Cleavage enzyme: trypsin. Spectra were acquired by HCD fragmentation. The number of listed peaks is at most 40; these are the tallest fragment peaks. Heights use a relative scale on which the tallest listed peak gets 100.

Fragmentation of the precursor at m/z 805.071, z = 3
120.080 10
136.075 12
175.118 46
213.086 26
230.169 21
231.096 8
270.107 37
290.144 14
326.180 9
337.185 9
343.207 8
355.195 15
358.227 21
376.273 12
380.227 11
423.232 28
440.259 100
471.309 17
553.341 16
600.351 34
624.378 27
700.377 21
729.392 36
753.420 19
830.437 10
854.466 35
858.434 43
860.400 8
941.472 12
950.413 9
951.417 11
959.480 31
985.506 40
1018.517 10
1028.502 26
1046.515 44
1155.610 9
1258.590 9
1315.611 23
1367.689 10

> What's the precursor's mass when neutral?
The value is 2412.191 Da, the product of (m/z − 1.00728) and 3.

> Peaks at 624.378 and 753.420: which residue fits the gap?
The observed gap, 129.042, agrees with the residue mass of glutamate (E), 129.043.

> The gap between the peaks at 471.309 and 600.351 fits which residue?
The two peaks differ by 129.042; this matches glutamate (E), residue mass 129.043.

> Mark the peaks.
175.12 is y(1), 343.21 is y(3), 440.26 is y(4), 553.34 is y(5), 624.38 is y(6), 753.42 is y(7), 854.47 is y(8), 985.51 is y(9), 1155.61 is y(11), 1367.69 is y(13), 358.23 is b(1), 471.31 is b(2), 600.35 is b(3), 729.39 is b(4), 858.43 is b(5), 959.48 is b(6), 1046.52 is b(7), 1258.59 is b(9), 1315.61 is b(10), 326.18 is y(3)-NH3, 423.23 is y(4)-NH3, 941.47 is b(6)-H2O, 830.44 is a(5), 1018.52 is a(7), 213.09 is int. PD, 231.10 is int. ET, 270.11 is int. PDG, 230.17 is whole tag

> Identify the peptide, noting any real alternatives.
(+229.16)-QLEEETSPDGIMTEALPPAR - very high, 99%

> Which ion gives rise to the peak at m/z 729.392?
The ion observed at m/z 729.392 is b(4). It represents the first 4 residues (QLEE), charge 1+.